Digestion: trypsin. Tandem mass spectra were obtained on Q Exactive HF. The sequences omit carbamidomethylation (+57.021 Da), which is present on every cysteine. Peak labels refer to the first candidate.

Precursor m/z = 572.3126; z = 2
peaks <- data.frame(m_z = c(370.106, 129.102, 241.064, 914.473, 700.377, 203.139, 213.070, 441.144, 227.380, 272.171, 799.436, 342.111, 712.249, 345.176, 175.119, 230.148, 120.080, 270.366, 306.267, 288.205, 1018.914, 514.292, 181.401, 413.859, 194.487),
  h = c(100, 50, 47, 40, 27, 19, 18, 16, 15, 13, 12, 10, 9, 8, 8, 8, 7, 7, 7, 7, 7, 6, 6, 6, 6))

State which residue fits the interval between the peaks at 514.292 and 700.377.
Delta = 186.085; match: tryptophan (W) (residue mass 186.079).

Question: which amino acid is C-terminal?
Arginine, i.e. R.

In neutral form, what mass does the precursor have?
Neutral mass = 2 × (m/z − 1.00728) = 1142.611 Da.

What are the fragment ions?
175.119: y1; 230.148: b2; 272.171: y2; 345.176: b3; 514.292: y4; 700.377: y5; 799.436: y6; 914.473: y7

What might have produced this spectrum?
TKDVWEIPR 99%

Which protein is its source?
Tyrosine-protein kinase Fyn (FYN, P06241), residues 260 to 268.